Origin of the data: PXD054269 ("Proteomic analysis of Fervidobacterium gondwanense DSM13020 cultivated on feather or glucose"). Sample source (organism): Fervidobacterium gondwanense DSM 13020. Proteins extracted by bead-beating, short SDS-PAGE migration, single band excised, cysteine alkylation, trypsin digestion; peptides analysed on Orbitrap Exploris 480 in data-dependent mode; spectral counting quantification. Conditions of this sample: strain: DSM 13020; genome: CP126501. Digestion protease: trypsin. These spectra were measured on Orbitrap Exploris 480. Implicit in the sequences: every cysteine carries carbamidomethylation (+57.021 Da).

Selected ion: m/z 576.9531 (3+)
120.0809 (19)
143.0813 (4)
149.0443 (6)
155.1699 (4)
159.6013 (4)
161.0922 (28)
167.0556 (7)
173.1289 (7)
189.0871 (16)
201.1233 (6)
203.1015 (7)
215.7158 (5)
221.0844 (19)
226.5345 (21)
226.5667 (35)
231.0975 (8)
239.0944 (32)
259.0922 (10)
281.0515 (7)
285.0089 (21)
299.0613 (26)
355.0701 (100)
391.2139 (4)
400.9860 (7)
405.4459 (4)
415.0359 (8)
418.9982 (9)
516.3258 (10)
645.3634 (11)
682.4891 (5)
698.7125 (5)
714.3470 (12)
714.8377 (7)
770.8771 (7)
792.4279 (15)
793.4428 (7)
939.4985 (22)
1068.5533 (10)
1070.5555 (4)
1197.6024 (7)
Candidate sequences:
1. TSLTEEEFFENVRK - very strong
PTMs: none | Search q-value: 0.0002 | Protein match: Pyrimidine-nucleoside phosphorylase (SAMN02745226_00145, A0A1M7RU53) | Measured neutral mass: 1727.837 Da
What each peak is: a_2 161.0922, y_7 939.4985, Imm-F 120.0809, b_2 189.0871, y_6 792.4279, y_11++ 714.3470, y_5 645.3634, y_8 1068.5533, y_4 516.3258, y_9 1197.6024, y_12++ 770.8771